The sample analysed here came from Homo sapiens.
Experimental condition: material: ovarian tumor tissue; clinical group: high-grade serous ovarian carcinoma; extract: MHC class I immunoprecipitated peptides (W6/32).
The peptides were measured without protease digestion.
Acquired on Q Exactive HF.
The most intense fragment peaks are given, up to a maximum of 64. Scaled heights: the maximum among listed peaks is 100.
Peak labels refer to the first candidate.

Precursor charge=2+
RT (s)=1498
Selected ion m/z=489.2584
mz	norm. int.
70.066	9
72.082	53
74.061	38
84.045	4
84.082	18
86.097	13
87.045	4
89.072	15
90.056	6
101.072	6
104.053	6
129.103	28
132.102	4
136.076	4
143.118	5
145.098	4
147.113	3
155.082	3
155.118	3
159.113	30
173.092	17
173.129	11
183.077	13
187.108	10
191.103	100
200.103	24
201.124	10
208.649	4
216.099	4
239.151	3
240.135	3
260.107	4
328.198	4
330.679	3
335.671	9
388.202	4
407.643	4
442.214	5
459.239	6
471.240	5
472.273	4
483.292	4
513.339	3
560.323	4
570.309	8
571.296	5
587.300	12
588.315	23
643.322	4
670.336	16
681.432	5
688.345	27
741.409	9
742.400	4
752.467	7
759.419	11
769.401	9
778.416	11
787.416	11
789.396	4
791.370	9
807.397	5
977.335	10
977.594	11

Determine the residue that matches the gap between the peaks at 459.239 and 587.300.
A difference of 128.061 is observed; it matches glutamine (Q), residue mass 128.059.

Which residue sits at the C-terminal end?
A, that is, alanine.

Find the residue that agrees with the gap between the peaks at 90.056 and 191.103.
With a residue mass of 101.048, threonine (T) matches the gap of 101.047.

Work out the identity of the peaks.
ion	m/z
imm. V	72.08
imm. T	74.06
imm. Q-NH3	84.05
imm. K-NH3	84.08
y1	90.06
imm. Q	101.07
imm. M	104.05
y2-H2O	173.09
int TV-CO	173.13
b2-NH3	183.08
y2	191.10
b2	200.10
int TV	201.12
int MQ	260.11
b3	328.20
b6-H2O++	335.67
int QKM	388.20
b4-NH3	442.21
b4	459.24
b5	587.30
b6-H2O	670.34
b6	688.35
a7	759.42
b7-H2O	769.40
y7	778.42
b7	787.42

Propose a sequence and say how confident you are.
AQKMQTVTA
How sure: secure, 99%

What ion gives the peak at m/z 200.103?
Ion b2 is the peak at m/z 200.103: the first 2 residues (AQ), charge 1+.

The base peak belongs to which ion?
m/z 191.103 is due to y2, that is, the last 2 residues (TA), charge 1+.